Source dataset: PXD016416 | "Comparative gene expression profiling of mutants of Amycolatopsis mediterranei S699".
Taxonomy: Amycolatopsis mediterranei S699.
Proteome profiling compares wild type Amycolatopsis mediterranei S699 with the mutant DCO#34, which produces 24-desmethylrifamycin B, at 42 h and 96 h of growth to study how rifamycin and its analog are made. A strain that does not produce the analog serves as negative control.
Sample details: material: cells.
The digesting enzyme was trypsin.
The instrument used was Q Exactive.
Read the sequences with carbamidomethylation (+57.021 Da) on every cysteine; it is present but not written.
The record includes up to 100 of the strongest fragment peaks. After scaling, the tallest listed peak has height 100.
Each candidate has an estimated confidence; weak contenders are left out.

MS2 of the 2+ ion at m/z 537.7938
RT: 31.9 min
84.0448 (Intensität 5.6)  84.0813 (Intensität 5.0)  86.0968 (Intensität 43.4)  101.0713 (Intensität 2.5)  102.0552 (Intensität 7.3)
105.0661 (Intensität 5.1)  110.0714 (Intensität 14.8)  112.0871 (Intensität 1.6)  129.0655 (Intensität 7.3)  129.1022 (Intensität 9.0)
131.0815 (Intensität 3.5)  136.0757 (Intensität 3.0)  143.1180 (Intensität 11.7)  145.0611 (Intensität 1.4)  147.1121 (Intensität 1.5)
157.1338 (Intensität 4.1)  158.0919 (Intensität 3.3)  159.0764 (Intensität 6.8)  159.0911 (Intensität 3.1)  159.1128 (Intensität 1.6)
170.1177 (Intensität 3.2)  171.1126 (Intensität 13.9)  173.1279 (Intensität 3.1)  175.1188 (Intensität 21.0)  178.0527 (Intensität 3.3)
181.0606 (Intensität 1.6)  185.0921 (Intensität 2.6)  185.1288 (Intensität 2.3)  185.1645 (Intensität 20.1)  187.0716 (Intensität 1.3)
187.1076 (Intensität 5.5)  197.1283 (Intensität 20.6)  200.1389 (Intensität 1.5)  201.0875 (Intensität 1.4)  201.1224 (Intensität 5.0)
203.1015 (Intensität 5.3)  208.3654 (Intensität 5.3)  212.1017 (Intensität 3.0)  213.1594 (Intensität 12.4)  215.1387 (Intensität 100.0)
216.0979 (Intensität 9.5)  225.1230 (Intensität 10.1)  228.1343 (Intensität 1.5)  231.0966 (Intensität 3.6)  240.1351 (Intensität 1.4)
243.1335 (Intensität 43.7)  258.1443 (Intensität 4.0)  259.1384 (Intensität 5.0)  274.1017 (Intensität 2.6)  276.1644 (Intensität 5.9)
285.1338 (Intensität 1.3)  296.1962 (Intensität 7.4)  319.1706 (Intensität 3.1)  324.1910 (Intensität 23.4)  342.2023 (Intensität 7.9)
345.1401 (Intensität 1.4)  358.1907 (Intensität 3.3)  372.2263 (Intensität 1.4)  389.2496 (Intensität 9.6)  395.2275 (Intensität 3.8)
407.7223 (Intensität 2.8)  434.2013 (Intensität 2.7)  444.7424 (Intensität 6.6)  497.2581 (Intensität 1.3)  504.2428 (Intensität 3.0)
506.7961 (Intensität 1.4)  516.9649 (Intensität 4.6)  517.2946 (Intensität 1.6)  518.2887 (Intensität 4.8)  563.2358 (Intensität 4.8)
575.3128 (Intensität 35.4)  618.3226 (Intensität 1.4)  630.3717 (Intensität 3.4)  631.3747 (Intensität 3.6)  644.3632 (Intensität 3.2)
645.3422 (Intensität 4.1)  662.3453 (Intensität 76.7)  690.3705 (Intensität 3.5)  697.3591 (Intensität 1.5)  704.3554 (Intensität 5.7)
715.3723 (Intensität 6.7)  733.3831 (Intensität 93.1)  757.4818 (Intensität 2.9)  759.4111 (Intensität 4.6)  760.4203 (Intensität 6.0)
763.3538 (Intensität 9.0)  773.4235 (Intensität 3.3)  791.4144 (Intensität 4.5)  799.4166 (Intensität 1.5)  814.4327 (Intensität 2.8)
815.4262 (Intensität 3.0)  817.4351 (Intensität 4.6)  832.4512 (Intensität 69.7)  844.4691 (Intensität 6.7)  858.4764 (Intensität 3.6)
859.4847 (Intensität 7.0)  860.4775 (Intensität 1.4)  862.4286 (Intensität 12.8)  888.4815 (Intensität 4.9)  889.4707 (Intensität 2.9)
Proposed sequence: EIVASGELTR, 99%
PTMs: none
Molecular formula: C45H79N13O17
Monoisotopic mass: 1073.5717 Da
Intensity explained: 69%
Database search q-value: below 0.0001
From protein: Two-component system response regulator (RAM_13340, A0A9R0U812)
Taxon: Amycolatopsis mediterranei
Observed mass: 1073.573 Da
Explained peaks: 215.1387 is a2 | 733.3831 is y7 | 662.3453 is y6 | 832.4512 is y8 | 243.1335 is b2 | 86.0968 is imm(L/I) | 575.3128 is y5 | 324.1910 is b3-H2O | 175.1188 is y1 | 171.1126 is int. VA | 143.1180 is int. VA-CO | 225.1230 is b2-H2O | 389.2496 is y3 | 216.0979 is int. ASG | 342.2023 is b3 | 102.0552 is a1 | 159.0764 is int. AS | 715.3723 is y7-H2O | 276.1644 is y2 | 84.0448 is imm(E-H2O) | 259.1384 is y2-NH3 | 518.2887 is y4 | 258.1443 is int. VAS | 395.2275 is b4-H2O | 131.0815 is int. AS-CO | 158.0919 is y1-NH3 | 358.1907 is y7-H2O++ | 815.4262 is y8-NH3 | 814.4327 is y8-H2O | 407.7223 is y8-H2O++ | 274.1017 is int. SGE | 112.0871 is imm(R-NH3) | 799.4166 is b8 | 372.2263 is y3-NH3 | 145.0611 is int. SG | 345.1401 is int. ASGE | 240.1351 is int. VAS-H2O | 187.0716 is int. GE
Likely co-fragmented peptide: LVVTVEDSGR (2+), giving 213.1594 is b2 | 319.1706 is y3 | 434.2013 is y4 | 763.3538 is y7 | 862.4286 is y8